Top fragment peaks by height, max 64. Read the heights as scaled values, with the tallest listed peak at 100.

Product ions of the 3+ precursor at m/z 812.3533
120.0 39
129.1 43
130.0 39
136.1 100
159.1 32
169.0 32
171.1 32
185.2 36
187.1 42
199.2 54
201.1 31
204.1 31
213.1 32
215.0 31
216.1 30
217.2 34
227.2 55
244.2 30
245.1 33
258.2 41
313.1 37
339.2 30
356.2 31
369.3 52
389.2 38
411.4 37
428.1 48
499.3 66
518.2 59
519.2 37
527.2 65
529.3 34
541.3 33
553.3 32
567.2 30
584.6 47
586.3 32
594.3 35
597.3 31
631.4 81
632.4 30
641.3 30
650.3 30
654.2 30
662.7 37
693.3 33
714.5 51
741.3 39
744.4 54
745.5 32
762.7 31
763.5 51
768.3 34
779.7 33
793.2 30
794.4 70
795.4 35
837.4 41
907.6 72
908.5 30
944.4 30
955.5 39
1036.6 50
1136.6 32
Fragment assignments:
| m/z | ion |
|---|---|
| 136.1 | Imm-Y |
| 631.4 | y5 |
| 907.6 | y7 |
| 527.2 | b5-H3PO4 |
| 518.2 | y4 |
| 744.4 | y6 |
| 1036.6 | y8 |
| 428.1 | b4-H3PO4 |
| 129.1 | y1-H2O |
| 955.5 | y16²⁺ |
| 389.2 | y3 |
| 529.3 | b10-H3PO4²⁺ |
| 779.7 | p-H3PO4³⁺ |
| 745.5 | y6 iso1 |
| 632.4 | y5 iso1 |
| 944.4 | b9-H3PO4 |
| 641.3 | y10²⁺ or b6-H3PO4 |
| 908.5 | y7 iso1 |
Proposed sequence: S[Phospho]NEDVNSSELDEEYLIELEK [tentative] / SNEDVNS[Phospho]SELDEEYLIELEK [speculative] / SNEDVNSS[Phospho]ELDEEYLIELEK [speculative]
The fragments leave the site open.
Protein's organism: Homo sapiens
Observed mass: 2434.038 Da

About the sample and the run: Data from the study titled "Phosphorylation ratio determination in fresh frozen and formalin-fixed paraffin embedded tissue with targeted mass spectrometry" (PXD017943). The biological source of the sample is Homo sapiens. Experimental condition: material: fresh frozen brain tissue; clinical group: normal brain. The instrument in this experiment was Orbitrap Fusion Lumos. Fragment m/z values are accurate only to about 0.5.